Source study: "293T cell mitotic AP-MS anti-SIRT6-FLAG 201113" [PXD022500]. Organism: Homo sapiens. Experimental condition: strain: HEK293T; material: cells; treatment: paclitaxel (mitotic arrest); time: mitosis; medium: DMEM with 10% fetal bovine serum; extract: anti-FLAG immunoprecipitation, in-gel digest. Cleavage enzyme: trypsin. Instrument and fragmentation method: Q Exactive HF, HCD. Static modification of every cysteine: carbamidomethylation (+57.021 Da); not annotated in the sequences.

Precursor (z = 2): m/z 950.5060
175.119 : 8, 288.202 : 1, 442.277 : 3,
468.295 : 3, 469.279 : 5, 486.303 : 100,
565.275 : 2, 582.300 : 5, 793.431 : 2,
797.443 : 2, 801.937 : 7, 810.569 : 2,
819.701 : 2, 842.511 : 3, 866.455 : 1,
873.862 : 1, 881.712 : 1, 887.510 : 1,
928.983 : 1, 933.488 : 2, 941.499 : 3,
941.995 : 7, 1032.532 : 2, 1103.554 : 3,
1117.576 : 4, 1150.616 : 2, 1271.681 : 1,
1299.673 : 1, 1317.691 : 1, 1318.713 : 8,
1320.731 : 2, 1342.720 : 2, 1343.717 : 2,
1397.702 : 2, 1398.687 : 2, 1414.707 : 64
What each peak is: 175.12 -> y1, 288.20 -> y2, 468.30 -> y4-H2O, 469.28 -> y4-NH3, 486.30 -> y4, 565.28 -> b5-NH3, 582.30 -> b5, 793.43 -> y15-NH3++, 797.44 -> y7, 801.94 -> y15++, 866.46 -> y16++, 941.50 -> parent-H2O++, 942.00 -> parent-NH3++, 1032.53 -> b10, 1103.55 -> b11, 1150.62 -> y11, 1271.68 -> a13, 1299.67 -> b13, 1318.71 -> y13, 1397.70 -> b14-NH3, 1414.71 -> b14
Best candidate: APEQRPAPNAAPVDPTLR 0.99
Molecular formula: C82H134N26O26
Share of listed intensity explained: 89%
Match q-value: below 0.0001
From protein: Parafibromin (CDC73, Q6P1J9)
Protein's organism: Homo sapiens
Measured neutral mass: 1898.997 Da
Order not shown by the fragments: A1-P2, Q4-R5, P6-A7, P8-A10, P12-V13, P15-T16